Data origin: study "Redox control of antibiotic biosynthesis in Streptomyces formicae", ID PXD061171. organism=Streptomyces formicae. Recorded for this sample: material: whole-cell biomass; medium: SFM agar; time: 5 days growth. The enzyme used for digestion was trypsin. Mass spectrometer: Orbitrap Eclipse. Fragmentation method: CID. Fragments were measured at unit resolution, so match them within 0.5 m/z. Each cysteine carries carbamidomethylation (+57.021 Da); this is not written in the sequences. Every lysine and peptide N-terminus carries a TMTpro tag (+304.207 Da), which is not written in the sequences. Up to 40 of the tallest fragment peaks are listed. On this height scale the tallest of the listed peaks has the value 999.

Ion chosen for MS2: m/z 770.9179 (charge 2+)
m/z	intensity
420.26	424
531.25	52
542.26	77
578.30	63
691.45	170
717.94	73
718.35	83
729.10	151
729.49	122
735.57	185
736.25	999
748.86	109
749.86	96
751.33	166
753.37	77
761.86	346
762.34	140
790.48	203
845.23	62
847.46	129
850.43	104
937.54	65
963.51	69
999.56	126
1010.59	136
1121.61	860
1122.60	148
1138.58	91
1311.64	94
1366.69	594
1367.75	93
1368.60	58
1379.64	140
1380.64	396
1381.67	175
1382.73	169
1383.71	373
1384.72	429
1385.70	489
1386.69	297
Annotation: 420.26: b1, 531.25: y4, 578.30: b3, 691.45: b4, 751.33: y6, 761.86: precursor-H2O++, 790.48: b5, 847.46: b6, 850.43: y7, 963.51: y8, 1010.59: b7, 1121.61: y10, 1122.60: y10 M+1, 1138.58: b8, 1366.69: b10, 1367.75: b10 M+1
Likeliest peptide: DGTLVGYQLDR 99%
Modified residues: only the fixed ones
Chemical formula: C61[13C]7H110N16[15N]2O22
Calculated monoisotopic mass: 1539.8218 Da
Mass error: -0.3 ppm
Share of listed intensity explained: 42%
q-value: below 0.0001
Neutral mass: 1539.821 Da
Residues the ladder does not order: G2-T3, L9-D10